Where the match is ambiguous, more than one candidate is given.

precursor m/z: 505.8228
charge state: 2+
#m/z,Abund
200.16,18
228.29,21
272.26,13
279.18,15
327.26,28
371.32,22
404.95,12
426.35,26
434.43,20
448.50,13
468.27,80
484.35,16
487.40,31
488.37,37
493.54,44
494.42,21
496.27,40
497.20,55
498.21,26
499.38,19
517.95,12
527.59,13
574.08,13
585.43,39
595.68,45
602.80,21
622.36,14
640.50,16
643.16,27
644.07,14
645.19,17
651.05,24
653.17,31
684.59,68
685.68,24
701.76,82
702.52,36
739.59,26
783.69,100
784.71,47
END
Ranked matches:
1. NIVVTLVPR (99%)
Mods: none; Chemical formula: C46H83N13O12; Calculated mass: 1009.6284 Da; Matched intensity: 42%; Backbone bonds with an ion: 6 of 8; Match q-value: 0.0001; Neutral mass: 1009.631 Da; Stretches of unproven order: N1-I2, P8-R9
Assigned peaks:
mz,ion
200.16,a2
228.29,b2
272.26,y2
327.26,b3
371.32,y3
426.35,b4
484.35,y4
497.20,precursor-H2O²⁺
585.43,y5
640.50,b6
684.59,y6
685.68,y6 13C
739.59,b7
783.69,y7
784.71,y7 13C

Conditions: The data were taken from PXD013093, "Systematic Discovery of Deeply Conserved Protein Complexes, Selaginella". Material from Selaginella moellendorffii was analysed. Enzyme used for proteolysis: trypsin. What were the spectra measured on? Orbitrap Fusion Lumos. MS2 resolution: low (0.5 m/z tolerance).